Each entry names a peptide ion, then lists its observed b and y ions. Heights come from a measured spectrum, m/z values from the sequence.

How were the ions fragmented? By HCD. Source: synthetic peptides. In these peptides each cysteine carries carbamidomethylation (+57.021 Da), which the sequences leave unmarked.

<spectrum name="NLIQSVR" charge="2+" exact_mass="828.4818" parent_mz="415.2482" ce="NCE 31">
<mass>175.119 228.134 274.187 301.685 341.218 361.219 489.278 556.309 602.362 715.446</mass>
<h>0.307 0.365 0.029 0.018 0.091 0.178 0.682 0.004 1.000 0.036</h>
<ann>"y1" "b2" "y2" "y5++" "b3" "y3" "y4" "b5" "y5" "y6"</ann>
</spectrum>

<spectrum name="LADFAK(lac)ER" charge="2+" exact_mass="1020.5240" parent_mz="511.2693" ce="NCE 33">
<mass>175.119 185.128 300.155 304.162 361.695 447.224 504.278 575.315 722.383 837.410 908.447</mass>
<h>0.199 0.260 0.171 0.046 0.024 0.032 0.170 0.347 0.429 1.000 0.511</h>
<ann>"y1" "b2" "b3" "y2" "y5++" "b4" "y3" "y4" "y5" "y6" "y7"</ann>
</spectrum>

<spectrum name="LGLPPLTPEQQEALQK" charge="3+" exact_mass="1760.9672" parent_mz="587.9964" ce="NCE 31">
<mass>147.113 171.113 194.631 230.150 275.171 284.197 381.250 459.293 478.302 535.777 586.301 588.335 591.386 692.434 716.394 739.896 844.452 973.495 1046.588 1070.548 1171.595 1174.647 1478.785</mass>
<h>0.154 0.090 0.005 0.006 0.030 0.011 0.015 0.020 0.038 0.062 0.043 1.000 0.032 0.030 0.130 0.065 0.034 0.011 0.008 0.051 0.010 0.004 0.002</h>
<ann>"y1" "b2" "y3++" "y4++" "y2" "b3" "b4" "y4" "b5" "y9++" "y10++" "y5" "b6" "b7" "y6" "y13++" "y7" "y8" "b10" "y9" "y10" "b11" "y13"</ann>
</spectrum>

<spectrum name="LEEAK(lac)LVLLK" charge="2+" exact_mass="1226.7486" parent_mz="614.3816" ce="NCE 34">
<mass>147.113 243.134 260.197 372.177 373.281 393.278 428.797 443.214 472.349 585.433 643.330 756.414 785.549 855.482 856.587 985.629 1114.672</mass>
<h>0.412 1.000 0.297 0.155 0.446 0.069 0.035 0.047 0.341 0.409 0.097 0.045 0.290 0.074 0.514 0.920 0.351</h>
<ann>"y1" "b2" "y2" "b3" "y3" "y6++" "y7++" "b4" "y4" "y5" "b5" "b6" "y6" "b7" "y7" "y8" "y9"</ann>
</spectrum>

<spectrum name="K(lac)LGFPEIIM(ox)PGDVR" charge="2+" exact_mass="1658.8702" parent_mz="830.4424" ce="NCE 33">
<mass>175.119 274.187 314.207 371.229 389.214 429.242 518.297 543.289 571.797 645.332 690.324 743.387 744.393 803.408 857.477 916.492 1045.535 1117.596 1142.587 1289.656 1346.677 1459.761</mass>
<h>0.134 0.776 0.427 1.000 0.014 0.008 0.087 0.308 0.113 0.013 0.145 0.007 0.019 0.152 0.019 0.106 0.073 0.008 0.970 0.052 0.276 0.023</h>
<ann>"y1" "y2" "b2" "b3" "y3" "b7++" "b4" "y5" "y10++" "y11++" "y6" "b13++" "b6" "y7" "b7" "y8" "y9" "b9" "y10" "y11" "y12" "y13"</ann>
</spectrum>

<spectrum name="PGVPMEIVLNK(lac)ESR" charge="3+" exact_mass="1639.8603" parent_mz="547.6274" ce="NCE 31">
<mass>155.081 175.119 254.150 262.151 351.203 391.194 409.722 459.256 482.243 515.798 591.310 611.286 705.353 724.370 743.900 818.437 823.438 917.505 1030.589 1050.565</mass>
<h>0.192 1.000 0.088 0.294 0.018 0.285 0.029 0.164 0.219 0.033 0.228 0.318 0.479 0.100 0.072 0.372 0.124 0.061 0.014 0.015</h>
<ann>"b2" "y1" "b3" "y2" "b4" "y3" "y6++" "y7++" "b5" "y8++" "y4" "b6" "y5" "b7" "y12++" "y6" "b8" "y7" "y8" "b10"</ann>
</spectrum>

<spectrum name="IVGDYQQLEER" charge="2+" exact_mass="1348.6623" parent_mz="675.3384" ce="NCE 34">
<mass>175.119 213.160 433.204 546.288 674.347 676.330 917.473 965.469 1137.517 1236.585</mass>
<h>1.000 0.059 0.032 0.028 0.028 0.771 0.046 0.054 0.175 0.042</h>
<ann>"y1" "b2" "y3" "y4" "y5" "b6" "b8" "y7" "y9" "y10"</ann>
</spectrum>

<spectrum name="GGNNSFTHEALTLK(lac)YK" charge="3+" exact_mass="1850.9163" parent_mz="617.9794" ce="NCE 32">
<mass>115.050 147.113 229.093 310.176 312.192 362.716 419.258 430.168 508.215 510.292 577.237 587.827 623.376 711.885 724.424 755.401 812.422 815.343 837.508 869.444 908.545 1015.423 1037.588 1174.647 1275.694 1342.639</mass>
<h>0.453 0.379 0.542 1.000 0.097 0.162 0.047 0.111 0.013 0.505 0.017 0.272 0.480 0.291 0.704 0.318 0.191 0.022 0.543 0.256 0.267 0.068 0.258 0.051 0.042 0.032</h>
<ann>"b2" "y1" "b3" "y2" "y4++" "y5++" "y6++" "b5" "b10++" "y3" "b6" "y9++" "y4" "y11++" "y5" "y12++" "y13++" "b8" "y6" "y14++" "y7" "b10" "y8" "y9" "y10" "b13"</ann>
</spectrum>

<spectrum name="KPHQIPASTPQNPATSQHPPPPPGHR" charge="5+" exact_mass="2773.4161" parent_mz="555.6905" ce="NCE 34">
<mass>175.119 182.111 226.155 233.630 246.140 282.156 302.682 330.682 331.179 351.208 363.214 369.199 379.209 386.727 395.884 427.735 430.243 433.898 466.249 466.252 480.767 491.272 492.588 496.265 529.293 560.294 563.305 593.322 595.308 603.810 604.357 605.640 640.994 650.344 654.334 660.358 668.333 689.852 738.379 757.410 772.446 795.400 854.463 859.478 907.956 960.526 991.522 1119.581 1185.637 1206.612 1206.613 1307.660</mass>
<h>0.077 0.004 0.123 0.008 0.042 0.030 0.072 0.100 0.026 0.049 0.039 0.028 0.182 0.065 0.004 0.325 0.048 0.014 0.257 0.257 0.109 0.108 0.098 0.051 0.022 0.007 0.132 0.104 0.032 0.049 0.260 0.026 0.005 0.144 0.293 0.195 0.005 0.104 0.482 0.301 0.081 0.098 1.000 0.052 0.029 0.236 0.065 0.008 0.009 0.007 0.007 0.011</h>
<ann>"y1" "b3++" "b2" "y4++" "b4++" "y5++" "b5++" "y6++" "y9+++" "b6++" "b3" "y3" "y7++" "b7++" "b11+++" "y8++" "b8++" "b12+++" "b13+++" "y4" "b9++" "b4" "y14+++" "y9++" "b10++" "y10++" "y5" "b11++" "b17+++" "y11++" "b5" "y17+++" "b18+++" "b12++" "y12++" "y6" "y19+++" "y13++" "y14++" "y7" "b7" "y15++" "y8" "b8" "y17++" "b9" "y9" "y10" "b11" "y23++" "y11" "y12"</ann>
</spectrum>